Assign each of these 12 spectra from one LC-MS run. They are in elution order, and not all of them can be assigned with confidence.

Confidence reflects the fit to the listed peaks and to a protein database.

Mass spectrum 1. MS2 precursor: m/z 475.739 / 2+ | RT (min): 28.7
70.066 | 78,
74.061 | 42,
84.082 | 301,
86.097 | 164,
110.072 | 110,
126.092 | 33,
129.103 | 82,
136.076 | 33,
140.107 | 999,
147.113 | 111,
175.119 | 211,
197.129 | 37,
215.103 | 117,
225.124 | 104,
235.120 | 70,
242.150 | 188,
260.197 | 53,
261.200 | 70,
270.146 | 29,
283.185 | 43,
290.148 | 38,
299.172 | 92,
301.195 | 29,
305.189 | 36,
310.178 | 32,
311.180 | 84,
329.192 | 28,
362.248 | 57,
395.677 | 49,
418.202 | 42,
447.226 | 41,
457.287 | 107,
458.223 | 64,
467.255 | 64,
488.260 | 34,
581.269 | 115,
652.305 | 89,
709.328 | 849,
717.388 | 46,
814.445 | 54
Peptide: GK[Propionyl]GAYQDR
Probability correct: 0.90
Mods: propionylation on K2
Elemental formula: C40H63N13O14
Intensity explained: 37%
Protein: T-complex protein 1 subunit delta (CCT4, P50991)
Protein's organism: Homo sapiens
Measured neutral mass: 949.463 Da
Residues whose order the peaks leave open: none
Peak identities:
70.066 | 78 [?],
74.061 | 42 [?],
84.082 | 301 [?],
86.097 | 164 [?],
110.072 | 110 [?],
126.092 | 33 [?],
129.103 | 82 [?],
136.076 | 33 [Y immonium],
140.107 | 999 [?],
147.113 | 111 [?],
175.119 | 211 [y1],
197.129 | 37 [?],
215.103 | 117 [?],
225.124 | 104 [b2-NH3],
235.120 | 70 [?],
242.150 | 188 [b2],
260.197 | 53 [?],
261.200 | 70 [?],
270.146 | 29 [?],
283.185 | 43 [?],
290.148 | 38 [y2],
299.172 | 92 [b3],
301.195 | 29 [?],
305.189 | 36 [?],
310.178 | 32 [?],
311.180 | 84 [?],
329.192 | 28 [?],
362.248 | 57 [?],
395.677 | 49 [?],
418.202 | 42 [y3],
447.226 | 41 [y7^2],
457.287 | 107 [?],
458.223 | 64 [?],
467.255 | 64 [?],
488.260 | 34 [?],
581.269 | 115 [y4],
652.305 | 89 [y5],
709.328 | 849 [y6],
717.388 | 46 [?],
814.445 | 54 [?]

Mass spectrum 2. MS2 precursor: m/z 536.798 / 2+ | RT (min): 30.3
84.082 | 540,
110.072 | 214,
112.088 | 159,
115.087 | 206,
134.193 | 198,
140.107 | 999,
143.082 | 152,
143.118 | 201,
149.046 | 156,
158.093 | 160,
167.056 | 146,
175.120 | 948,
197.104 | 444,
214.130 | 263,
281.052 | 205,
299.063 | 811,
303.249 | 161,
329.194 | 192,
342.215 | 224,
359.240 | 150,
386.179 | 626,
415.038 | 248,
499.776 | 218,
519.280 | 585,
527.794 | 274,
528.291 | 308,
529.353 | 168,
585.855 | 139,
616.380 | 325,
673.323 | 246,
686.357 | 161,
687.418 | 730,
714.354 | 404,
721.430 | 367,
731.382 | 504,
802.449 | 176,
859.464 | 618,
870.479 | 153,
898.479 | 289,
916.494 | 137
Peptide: GRGDASGLK[Propionyl]R
Probability correct: 0.90
Mods: propionylation on K9
Elemental formula: C43H77N17O15
Intensity explained: 51%
Protein: Mitochondrial import receptor subunit TOM70 (TOMM70, O94826)
Protein's organism: Homo sapiens
Measured neutral mass: 1071.581 Da
Residues whose order the peaks leave open: G1-R2, G7-L8
Peak identities:
84.082 | 540 [?],
110.072 | 214 [?],
112.088 | 159 [R-NH3 immonium],
115.087 | 206 [?],
134.193 | 198 [?],
140.107 | 999 [?],
143.082 | 152 [?],
143.118 | 201 [?],
149.046 | 156 [?],
158.093 | 160 [y1-NH3],
167.056 | 146 [?],
175.120 | 948 [y1],
197.104 | 444 [b2-NH3],
214.130 | 263 [b2],
281.052 | 205 [?],
299.063 | 811 [?],
303.249 | 161 [?],
329.194 | 192 [?],
342.215 | 224 [y2-NH3],
359.240 | 150 [y2],
386.179 | 626 [b4],
415.038 | 248 [?],
499.776 | 218 [y9-NH3^2],
519.280 | 585 [?],
527.794 | 274 [p-H2O^2],
528.291 | 308 [p-NH3^2],
529.353 | 168 [y4],
585.855 | 139 [?],
616.380 | 325 [y5],
673.323 | 246 [?],
686.357 | 161 [a8],
687.418 | 730 [y6],
714.354 | 404 [b8],
721.430 | 367 [?],
731.382 | 504 [?],
802.449 | 176 [y7],
859.464 | 618 [y8],
870.479 | 153 [a9],
898.479 | 289 [b9],
916.494 | 137 [?]

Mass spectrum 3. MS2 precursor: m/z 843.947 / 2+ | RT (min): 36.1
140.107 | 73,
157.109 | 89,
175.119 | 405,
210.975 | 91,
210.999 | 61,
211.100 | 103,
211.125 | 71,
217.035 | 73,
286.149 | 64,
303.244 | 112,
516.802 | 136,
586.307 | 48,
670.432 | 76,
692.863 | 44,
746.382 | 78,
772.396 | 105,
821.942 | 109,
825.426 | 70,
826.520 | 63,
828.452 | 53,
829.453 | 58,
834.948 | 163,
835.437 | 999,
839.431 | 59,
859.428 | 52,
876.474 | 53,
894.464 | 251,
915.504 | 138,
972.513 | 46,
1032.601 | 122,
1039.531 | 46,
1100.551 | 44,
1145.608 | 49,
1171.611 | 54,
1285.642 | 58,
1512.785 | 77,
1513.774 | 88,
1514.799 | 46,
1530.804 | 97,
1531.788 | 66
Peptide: RNK[Propionyl]STESLQANVQR
Probability correct: 0.85
Lower-ranked matches: anything else, probability 0.15
Mods: propionylation on K3
Elemental formula: C68H119N25O25
Intensity explained: 57%
Protein: Large ribosomal subunit protein eL13 (RPL13, P26373)
Protein's organism: Homo sapiens
Measured neutral mass: 1685.879 Da
Residues whose order the peaks leave open: N2-S4, T5-E6, Q9-A10
Peak identities:
140.107 | 73 [?],
157.109 | 89 [y1-H2O],
175.119 | 405 [y1],
210.975 | 91 [?],
210.999 | 61 [?],
211.100 | 103 [?],
211.125 | 71 [?],
217.035 | 73 [?],
286.149 | 64 [y2-NH3],
303.244 | 112 [?],
516.802 | 136 [?],
586.307 | 48 [b10^2],
670.432 | 76 [?],
692.863 | 44 [b12^2],
746.382 | 78 [?],
772.396 | 105 [b6],
821.942 | 109 [?],
825.426 | 70 [?],
826.520 | 63 [?],
828.452 | 53 [?],
829.453 | 58 [?],
834.948 | 163 [p-H2O^2],
835.437 | 999 [p-NH3^2],
839.431 | 59 [?],
859.428 | 52 [b7],
876.474 | 53 [?],
894.464 | 251 [?],
915.504 | 138 [y8],
972.513 | 46 [b8],
1032.601 | 122 [?],
1039.531 | 46 [?],
1100.551 | 44 [?],
1145.608 | 49 [y10],
1171.611 | 54 [b10],
1285.642 | 58 [b11],
1512.785 | 77 [b13],
1513.774 | 88 [y13-NH3],
1514.799 | 46 [?],
1530.804 | 97 [y13],
1531.788 | 66 [?]

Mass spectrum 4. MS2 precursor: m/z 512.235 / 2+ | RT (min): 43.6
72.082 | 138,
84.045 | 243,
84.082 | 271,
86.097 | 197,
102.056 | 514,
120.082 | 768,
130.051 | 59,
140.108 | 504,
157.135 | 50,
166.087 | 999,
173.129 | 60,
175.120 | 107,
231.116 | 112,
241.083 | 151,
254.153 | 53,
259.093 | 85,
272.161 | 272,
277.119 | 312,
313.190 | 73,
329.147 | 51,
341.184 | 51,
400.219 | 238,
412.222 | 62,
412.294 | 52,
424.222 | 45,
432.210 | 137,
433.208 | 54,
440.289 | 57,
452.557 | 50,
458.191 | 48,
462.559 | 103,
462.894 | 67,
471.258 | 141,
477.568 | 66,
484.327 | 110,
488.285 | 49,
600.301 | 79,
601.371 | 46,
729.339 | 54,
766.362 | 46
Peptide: SK[Propionyl]QAEEEF
Probability correct: 0.90
Mods: propionylation on K2
Elemental formula: C44H66N10O18
Intensity explained: 62%
Protein: Threonine--tRNA ligase 1, cytoplasmic (TARS1, P26639)
Protein's organism: Homo sapiens
Measured neutral mass: 1022.455 Da
Residues whose order the peaks leave open: S1-K2
Peak identities:
72.082 | 138 [?],
84.045 | 243 [E-H2O immonium],
84.082 | 271 [?],
86.097 | 197 [?],
102.056 | 514 [E immonium],
120.082 | 768 [F immonium],
130.051 | 59 [?],
140.108 | 504 [?],
157.135 | 50 [?],
166.087 | 999 [y1],
173.129 | 60 [?],
175.120 | 107 [?],
231.116 | 112 [?],
241.083 | 151 [internal EE-H2O],
254.153 | 53 [b2-H2O],
259.093 | 85 [internal EE],
272.161 | 272 [b2],
277.119 | 312 [y2-H2O],
313.190 | 73 [internal K[Propionyl]Q],
329.147 | 51 [internal QAE],
341.184 | 51 [?],
400.219 | 238 [b3],
412.222 | 62 [?],
412.294 | 52 [?],
424.222 | 45 [?],
432.210 | 137 [?],
433.208 | 54 [?],
440.289 | 57 [?],
452.557 | 50 [?],
458.191 | 48 [internal QAEE],
462.559 | 103 [?],
462.894 | 67 [?],
471.258 | 141 [b4],
477.568 | 66 [?],
484.327 | 110 [?],
488.285 | 49 [?],
600.301 | 79 [b5],
601.371 | 46 [?],
729.339 | 54 [b6],
766.362 | 46 [?]

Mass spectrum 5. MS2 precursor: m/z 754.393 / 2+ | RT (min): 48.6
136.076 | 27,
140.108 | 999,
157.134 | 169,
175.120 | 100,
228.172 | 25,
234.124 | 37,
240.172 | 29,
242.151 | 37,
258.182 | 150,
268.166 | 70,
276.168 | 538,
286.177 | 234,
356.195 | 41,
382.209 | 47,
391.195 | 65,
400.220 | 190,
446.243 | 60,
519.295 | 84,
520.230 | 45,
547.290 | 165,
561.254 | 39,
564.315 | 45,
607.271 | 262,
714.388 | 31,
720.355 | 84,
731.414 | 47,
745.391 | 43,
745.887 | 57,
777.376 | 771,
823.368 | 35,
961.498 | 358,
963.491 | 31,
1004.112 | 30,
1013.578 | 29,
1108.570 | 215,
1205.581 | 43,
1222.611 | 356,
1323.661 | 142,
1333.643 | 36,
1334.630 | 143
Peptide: K[Propionyl]TNFK[Propionyl]GLSEDTR
Probability correct: 0.85
Lower-ranked matches: anything else, probability 0.15
Mods: propionylation on K1 and propionylation on K5
Elemental formula: C65H106N18O23
Intensity explained: 73%
Protein: PHD finger protein 6 (PHF6, Q8IWS0)
Protein's organism: Homo sapiens
Measured neutral mass: 1506.771 Da
Residues whose order the peaks leave open: S8-E9
Peak identities:
136.076 | 27 [?],
140.108 | 999 [?],
157.134 | 169 [a1],
175.120 | 100 [y1],
228.172 | 25 [?],
234.124 | 37 [?],
240.172 | 29 [?],
242.151 | 37 [internal K[Propionyl]G],
258.182 | 150 [a2],
268.166 | 70 [b2-H2O],
276.168 | 538 [y2],
286.177 | 234 [b2],
356.195 | 41 [?],
382.209 | 47 [b3-H2O],
391.195 | 65 [y3],
400.220 | 190 [b3],
446.243 | 60 [internal NFK[Propionyl]],
519.295 | 84 [a4],
520.230 | 45 [?],
547.290 | 165 [b4],
561.254 | 39 [?],
564.315 | 45 [?],
607.271 | 262 [y5],
714.388 | 31 [b5-NH3],
720.355 | 84 [y6],
731.414 | 47 [b5],
745.391 | 43 [p-H2O^2],
745.887 | 57 [p-NH3^2],
777.376 | 771 [y7],
823.368 | 35 [?],
961.498 | 358 [y8],
963.491 | 31 [?],
1004.112 | 30 [?],
1013.578 | 29 [?],
1108.570 | 215 [y9],
1205.581 | 43 [y10-NH3],
1222.611 | 356 [y10],
1323.661 | 142 [y11],
1333.643 | 36 [?],
1334.630 | 143 [?]

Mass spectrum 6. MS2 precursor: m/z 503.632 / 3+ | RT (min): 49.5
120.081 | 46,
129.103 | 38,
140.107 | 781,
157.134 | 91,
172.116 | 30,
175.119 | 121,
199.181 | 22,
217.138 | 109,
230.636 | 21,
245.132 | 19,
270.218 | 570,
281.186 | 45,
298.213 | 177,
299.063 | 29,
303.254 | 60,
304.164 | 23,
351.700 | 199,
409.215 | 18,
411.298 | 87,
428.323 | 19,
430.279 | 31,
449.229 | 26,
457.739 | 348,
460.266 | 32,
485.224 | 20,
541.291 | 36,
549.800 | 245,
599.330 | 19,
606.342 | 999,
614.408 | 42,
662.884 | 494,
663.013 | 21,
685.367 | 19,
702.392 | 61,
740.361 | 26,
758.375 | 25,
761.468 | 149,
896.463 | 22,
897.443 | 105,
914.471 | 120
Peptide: K[Propionyl]LLK[Propionyl]PDIERER
Probability correct: 0.85
Lower-ranked matches: [Propionyl]-KLLK[Propionyl]PDIERER, probability 0.05
Localization is not certain.
Mods: propionylation on K1 and propionylation on K4
Elemental formula: C67H117N19O20
Intensity explained: 73%
Protein: Transcription elongation factor, mitochondrial (TEFM, Q96QE5)
Protein's organism: Homo sapiens
Measured neutral mass: 1507.874 Da
Residues whose order the peaks leave open: I7-E8
Peak identities for the first candidate:
120.081 | 46 [?],
129.103 | 38 [?],
140.107 | 781 [?],
157.134 | 91 [a1],
172.116 | 30 [?],
175.119 | 121 [y1],
199.181 | 22 [?],
217.138 | 109 [?],
230.636 | 21 [y3^2],
245.132 | 19 [?],
270.218 | 570 [a2],
281.186 | 45 [b2-NH3],
298.213 | 177 [b2],
299.063 | 29 [?],
303.254 | 60 [?],
304.164 | 23 [y2],
351.700 | 199 [y5^2],
409.215 | 18 [y6^2],
411.298 | 87 [b3],
428.323 | 19 [?],
430.279 | 31 [?],
449.229 | 26 [y7-NH3^2],
457.739 | 348 [y7^2],
460.266 | 32 [y3],
485.224 | 20 [?],
541.291 | 36 [y8-NH3^2],
549.800 | 245 [y8^2],
599.330 | 19 [?],
606.342 | 999 [y9^2],
614.408 | 42 [?],
662.884 | 494 [y10^2],
663.013 | 21 [?],
685.367 | 19 [y5-NH3],
702.392 | 61 [y5],
740.361 | 26 [internal PDIERE],
758.375 | 25 [?],
761.468 | 149 [?],
896.463 | 22 [y7-H2O],
897.443 | 105 [y7-NH3],
914.471 | 120 [y7]

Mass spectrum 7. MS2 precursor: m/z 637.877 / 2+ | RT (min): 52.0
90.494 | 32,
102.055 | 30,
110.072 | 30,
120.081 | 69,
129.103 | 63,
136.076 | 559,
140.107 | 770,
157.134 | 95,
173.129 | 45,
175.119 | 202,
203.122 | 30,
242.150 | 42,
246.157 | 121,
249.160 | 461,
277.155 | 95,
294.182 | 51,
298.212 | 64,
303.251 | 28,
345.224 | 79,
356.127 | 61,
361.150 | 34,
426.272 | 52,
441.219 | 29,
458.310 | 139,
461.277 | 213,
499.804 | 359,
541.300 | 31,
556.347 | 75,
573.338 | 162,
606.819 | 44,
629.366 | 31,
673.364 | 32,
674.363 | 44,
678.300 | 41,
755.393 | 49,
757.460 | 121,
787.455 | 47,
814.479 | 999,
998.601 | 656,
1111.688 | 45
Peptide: YLK[Propionyl]GK[Propionyl]DLVAR
Probability correct: 0.90
Mods: propionylation on K3 and propionylation on K5
Elemental formula: C59H99N15O16
Intensity explained: 74%
Protein: Agrin (AGRN, O00468)
Protein's organism: Homo sapiens
Measured neutral mass: 1273.739 Da
Residues whose order the peaks leave open: none
Peak identities:
90.494 | 32 [?],
102.055 | 30 [?],
110.072 | 30 [?],
120.081 | 69 [?],
129.103 | 63 [?],
136.076 | 559 [Y immonium],
140.107 | 770 [?],
157.134 | 95 [?],
173.129 | 45 [?],
175.119 | 202 [y1],
203.122 | 30 [?],
242.150 | 42 [internal K[Propionyl]G],
246.157 | 121 [y2],
249.160 | 461 [a2],
277.155 | 95 [b2],
294.182 | 51 [?],
298.212 | 64 [internal LK[Propionyl]],
303.251 | 28 [?],
345.224 | 79 [y3],
356.127 | 61 [?],
361.150 | 34 [?],
426.272 | 52 [internal K[Propionyl]GK[Propionyl]],
441.219 | 29 [?],
458.310 | 139 [y4],
461.277 | 213 [b3],
499.804 | 359 [y8^2],
541.300 | 31 [internal K[Propionyl]GK[Propionyl]D],
556.347 | 75 [y9^2],
573.338 | 162 [y5],
606.819 | 44 [?],
629.366 | 31 [p-NH3^2],
673.364 | 32 [?],
674.363 | 44 [?],
678.300 | 41 [?],
755.393 | 49 [?],
757.460 | 121 [y6],
787.455 | 47 [?],
814.479 | 999 [y7],
998.601 | 656 [y8],
1111.688 | 45 [y9]

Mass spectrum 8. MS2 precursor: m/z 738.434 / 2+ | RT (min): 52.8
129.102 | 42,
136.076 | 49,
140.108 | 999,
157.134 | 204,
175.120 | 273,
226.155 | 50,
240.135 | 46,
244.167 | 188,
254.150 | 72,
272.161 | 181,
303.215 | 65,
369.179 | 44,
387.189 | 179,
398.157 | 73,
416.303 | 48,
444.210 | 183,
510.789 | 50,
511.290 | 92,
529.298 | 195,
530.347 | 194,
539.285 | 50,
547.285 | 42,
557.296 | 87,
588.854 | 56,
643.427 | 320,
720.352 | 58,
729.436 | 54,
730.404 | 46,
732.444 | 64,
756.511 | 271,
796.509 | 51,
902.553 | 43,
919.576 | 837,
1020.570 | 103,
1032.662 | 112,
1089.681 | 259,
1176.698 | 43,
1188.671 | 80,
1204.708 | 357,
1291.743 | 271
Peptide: K[Propionyl]SDGIYIINLKR
Probability correct: 0.50
Lower-ranked matches: [Propionyl]-KSDGIYIINLKR, probability 0.35
Localization is not certain.
Measured neutral mass: 1474.853 Da
Peak identities for the first candidate:
129.102 | 42 [?],
136.076 | 49 [Y immonium],
140.108 | 999 [?],
157.134 | 204 [a1],
175.120 | 273 [y1],
226.155 | 50 [?],
240.135 | 46 [?],
244.167 | 188 [a2],
254.150 | 72 [b2-H2O],
272.161 | 181 [b2],
303.215 | 65 [y2],
369.179 | 44 [b3-H2O],
387.189 | 179 [b3],
398.157 | 73 [?],
416.303 | 48 [y3],
444.210 | 183 [b4],
510.789 | 50 [?],
511.290 | 92 [?],
529.298 | 195 [a5],
530.347 | 194 [y4],
539.285 | 50 [b5-H2O],
547.285 | 42 [?],
557.296 | 87 [b5],
588.854 | 56 [?],
643.427 | 320 [y5],
720.352 | 58 [b6],
729.436 | 54 [p-H2O^2],
730.404 | 46 [?],
732.444 | 64 [?],
756.511 | 271 [y6],
796.509 | 51 [?],
902.553 | 43 [y7-NH3],
919.576 | 837 [y7],
1020.570 | 103 [?],
1032.662 | 112 [y8],
1089.681 | 259 [y9],
1176.698 | 43 [?],
1188.671 | 80 [?],
1204.708 | 357 [y10],
1291.743 | 271 [y11]

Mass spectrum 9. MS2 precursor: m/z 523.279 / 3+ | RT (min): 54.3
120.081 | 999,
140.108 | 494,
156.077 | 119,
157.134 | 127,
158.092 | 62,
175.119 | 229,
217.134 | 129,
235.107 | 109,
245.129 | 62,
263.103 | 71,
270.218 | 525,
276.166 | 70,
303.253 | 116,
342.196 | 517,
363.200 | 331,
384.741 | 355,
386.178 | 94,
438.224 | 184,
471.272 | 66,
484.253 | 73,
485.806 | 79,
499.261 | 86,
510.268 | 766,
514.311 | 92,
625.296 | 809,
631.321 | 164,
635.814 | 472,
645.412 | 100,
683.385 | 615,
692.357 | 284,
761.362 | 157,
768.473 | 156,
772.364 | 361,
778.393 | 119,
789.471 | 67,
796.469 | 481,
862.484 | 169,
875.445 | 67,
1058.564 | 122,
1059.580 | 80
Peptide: K[Propionyl]INRDLFDFSTR
Probability correct: 0.70
Lower-ranked matches: [Propionyl]-KINRDLFDFSTR, probability 0.15
Localization is not certain.
Protein: WD repeat-containing protein 18 (WDR18, Q9BV38)
Protein's organism: Homo sapiens
Measured neutral mass: 1566.815 Da
Peak identities for the first candidate:
120.081 | 999 [F immonium],
140.108 | 494 [?],
156.077 | 119 [?],
157.134 | 127 [a1],
158.092 | 62 [y1-NH3],
175.119 | 229 [y1],
217.134 | 129 [?],
235.107 | 109 [internal FS],
245.129 | 62 [?],
263.103 | 71 [internal FD],
270.218 | 525 [a2],
276.166 | 70 [y2],
303.253 | 116 [?],
342.196 | 517 [b5^2],
363.200 | 331 [y3],
384.741 | 355 [?],
386.178 | 94 [internal NRD],
438.224 | 184 [?],
471.272 | 66 [?],
484.253 | 73 [?],
485.806 | 79 [?],
499.261 | 86 [internal INRD],
510.268 | 766 [y4],
514.311 | 92 [?],
625.296 | 809 [y5],
631.321 | 164 [?],
635.814 | 472 [y10^2],
645.412 | 100 [?],
683.385 | 615 [b5],
692.357 | 284 [y11^2],
761.362 | 157 [?],
768.473 | 156 [a6],
772.364 | 361 [y6],
778.393 | 119 [?],
789.471 | 67 [?],
796.469 | 481 [b6],
862.484 | 169 [?],
875.445 | 67 [?],
1058.564 | 122 [b8],
1059.580 | 80 [?]

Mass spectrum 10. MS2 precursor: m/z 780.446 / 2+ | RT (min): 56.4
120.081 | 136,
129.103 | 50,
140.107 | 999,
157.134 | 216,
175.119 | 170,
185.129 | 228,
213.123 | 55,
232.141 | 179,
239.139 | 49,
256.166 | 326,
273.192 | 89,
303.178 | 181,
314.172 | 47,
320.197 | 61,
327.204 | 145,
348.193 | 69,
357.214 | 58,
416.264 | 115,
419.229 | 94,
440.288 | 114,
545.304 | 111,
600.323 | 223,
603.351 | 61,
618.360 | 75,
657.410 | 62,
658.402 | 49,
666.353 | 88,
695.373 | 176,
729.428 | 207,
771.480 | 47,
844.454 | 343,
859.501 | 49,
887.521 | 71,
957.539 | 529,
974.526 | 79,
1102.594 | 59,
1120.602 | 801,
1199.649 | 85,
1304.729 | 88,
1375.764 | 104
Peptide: LAAK[Propionyl]YLDK[Propionyl]ELAGR
Probability correct: 0.90
Mods: propionylation on K4 and propionylation on K8
Elemental formula: C71H118N18O21
Intensity explained: 64%
Protein: Golgi-associated PDZ and coiled-coil motif-containing protein (GOPC, Q9HD26)
Protein's organism: Homo sapiens
Measured neutral mass: 1558.877 Da
Residues whose order the peaks leave open: L1-A2
Peak identities:
120.081 | 136 [?],
129.103 | 50 [?],
140.107 | 999 [?],
157.134 | 216 [a2],
175.119 | 170 [y1],
185.129 | 228 [b2],
213.123 | 55 [?],
232.141 | 179 [y2],
239.139 | 49 [?],
256.166 | 326 [b3],
273.192 | 89 [?],
303.178 | 181 [y3],
314.172 | 47 [internal K[Propionyl]E],
320.197 | 61 [internal K[Propionyl]Y-CO],
327.204 | 145 [internal AAK[Propionyl]],
348.193 | 69 [internal K[Propionyl]Y],
357.214 | 58 [?],
416.264 | 115 [y4],
419.229 | 94 [internal AK[Propionyl]Y],
440.288 | 114 [b4],
545.304 | 111 [y5],
600.323 | 223 [?],
603.351 | 61 [b5],
618.360 | 75 [?],
657.410 | 62 [?],
658.402 | 49 [?],
666.353 | 88 [?],
695.373 | 176 [?],
729.428 | 207 [y6],
771.480 | 47 [?],
844.454 | 343 [y7],
859.501 | 49 [?],
887.521 | 71 [?],
957.539 | 529 [y8],
974.526 | 79 [?],
1102.594 | 59 [y9-H2O],
1120.602 | 801 [y9],
1199.649 | 85 [?],
1304.729 | 88 [y10],
1375.764 | 104 [y11]

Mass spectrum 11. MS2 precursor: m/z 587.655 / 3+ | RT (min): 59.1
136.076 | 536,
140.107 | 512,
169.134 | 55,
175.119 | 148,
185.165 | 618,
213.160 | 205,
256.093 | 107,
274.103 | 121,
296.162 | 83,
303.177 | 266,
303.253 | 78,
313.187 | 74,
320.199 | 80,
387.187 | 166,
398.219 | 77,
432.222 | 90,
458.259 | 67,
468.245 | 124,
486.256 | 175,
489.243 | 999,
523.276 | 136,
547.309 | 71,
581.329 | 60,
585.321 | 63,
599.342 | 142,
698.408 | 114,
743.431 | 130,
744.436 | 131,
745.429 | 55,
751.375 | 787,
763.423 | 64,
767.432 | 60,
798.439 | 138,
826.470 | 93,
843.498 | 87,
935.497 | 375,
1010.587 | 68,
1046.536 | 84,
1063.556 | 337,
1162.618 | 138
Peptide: VIGSELVQK[Propionyl]YVGEGAR
Probability correct: 0.90
Mods: propionylation on K9
Elemental formula: C78H129N21O25
Intensity explained: 77%
Protein: 26S proteasome regulatory subunit 7 (PSMC2, P35998)
Protein's organism: Homo sapiens
Measured neutral mass: 1759.943 Da
Residues whose order the peaks leave open: V1-I2, G3-E5, Y10-V11, G14-A15
Peak identities:
136.076 | 536 [Y immonium],
140.107 | 512 [?],
169.134 | 55 [?],
175.119 | 148 [y1],
185.165 | 618 [a2],
213.160 | 205 [b2],
256.093 | 107 [internal GSE-H2O],
274.103 | 121 [internal GSE],
296.162 | 83 [?],
303.177 | 266 [y3],
303.253 | 78 [?],
313.187 | 74 [internal QK[Propionyl]],
320.199 | 80 [?],
387.187 | 166 [internal IGSE],
398.219 | 77 [?],
432.222 | 90 [y4],
458.259 | 67 [a5],
468.245 | 124 [?],
486.256 | 175 [b5],
489.243 | 999 [y5],
523.276 | 136 [y9-H2O^2],
547.309 | 71 [?],
581.329 | 60 [b6-H2O],
585.321 | 63 [?],
599.342 | 142 [b6],
698.408 | 114 [b7],
743.431 | 130 [?],
744.436 | 131 [?],
745.429 | 55 [?],
751.375 | 787 [y7],
763.423 | 64 [?],
767.432 | 60 [?],
798.439 | 138 [?],
826.470 | 93 [b8],
843.498 | 87 [?],
935.497 | 375 [y8],
1010.587 | 68 [b9],
1046.536 | 84 [y9-NH3],
1063.556 | 337 [y9],
1162.618 | 138 [y10]

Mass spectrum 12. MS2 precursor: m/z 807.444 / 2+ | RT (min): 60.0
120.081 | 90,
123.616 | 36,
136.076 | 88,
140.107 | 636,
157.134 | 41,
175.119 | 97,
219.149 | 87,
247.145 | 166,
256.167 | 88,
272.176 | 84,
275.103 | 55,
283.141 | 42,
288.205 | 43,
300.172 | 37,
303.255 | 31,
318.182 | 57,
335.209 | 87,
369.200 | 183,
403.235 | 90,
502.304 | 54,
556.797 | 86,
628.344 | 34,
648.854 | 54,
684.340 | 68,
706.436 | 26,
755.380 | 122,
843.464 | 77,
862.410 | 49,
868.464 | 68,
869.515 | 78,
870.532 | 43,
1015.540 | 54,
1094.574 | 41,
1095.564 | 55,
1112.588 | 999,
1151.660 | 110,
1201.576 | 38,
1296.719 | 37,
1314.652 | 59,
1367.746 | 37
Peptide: VFAK[Propionyl]PFLASLDGHR
Probability correct: 0.90
Mods: propionylation on K4
Elemental formula: C76H116N20O19
Intensity explained: 61%
Protein: DDB1- and CUL4-associated factor 13 (DCAF13, Q9NV06)
Protein's organism: Homo sapiens
Measured neutral mass: 1612.873 Da
Residues whose order the peaks leave open: V1-F2, S9-D11, G12-H13
Peak identities:
120.081 | 90 [F immonium],
123.616 | 36 [?],
136.076 | 88 [?],
140.107 | 636 [?],
157.134 | 41 [?],
175.119 | 97 [y1],
219.149 | 87 [a2],
247.145 | 166 [b2],
256.167 | 88 [internal AK[Propionyl]],
272.176 | 84 [?],
275.103 | 55 [?],
283.141 | 42 [?],
288.205 | 43 [?],
300.172 | 37 [b3-H2O],
303.255 | 31 [?],
318.182 | 57 [b3],
335.209 | 87 [?],
369.200 | 183 [y3],
403.235 | 90 [internal FAK[Propionyl]],
502.304 | 54 [b4],
556.797 | 86 [y10^2],
628.344 | 34 [?],
648.854 | 54 [y11^2],
684.340 | 68 [y6],
706.436 | 26 [?],
755.380 | 122 [y7],
843.464 | 77 [?],
862.410 | 49 [?],
868.464 | 68 [y8],
869.515 | 78 [?],
870.532 | 43 [?],
1015.540 | 54 [y9],
1094.574 | 41 [y10-H2O],
1095.564 | 55 [y10-NH3],
1112.588 | 999 [y10],
1151.660 | 110 [?],
1201.576 | 38 [?],
1296.719 | 37 [y11],
1314.652 | 59 [?],
1367.746 | 37 [y12]

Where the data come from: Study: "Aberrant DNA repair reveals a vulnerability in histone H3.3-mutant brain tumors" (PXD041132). Sampled organism(s): Homo sapiens. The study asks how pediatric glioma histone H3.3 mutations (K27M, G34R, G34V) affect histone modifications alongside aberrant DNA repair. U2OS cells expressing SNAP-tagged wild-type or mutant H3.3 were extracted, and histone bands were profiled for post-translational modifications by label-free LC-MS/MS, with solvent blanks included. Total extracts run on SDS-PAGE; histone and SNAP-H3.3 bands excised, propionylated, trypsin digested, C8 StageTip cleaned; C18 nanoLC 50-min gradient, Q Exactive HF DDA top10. Recorded for this sample: strain: U2OS; material: cells (histone gel bands from total extract). Digestion of the proteins employed trypsin. The instrument in this experiment was Q Exactive HF; ions were fragmented by HCD.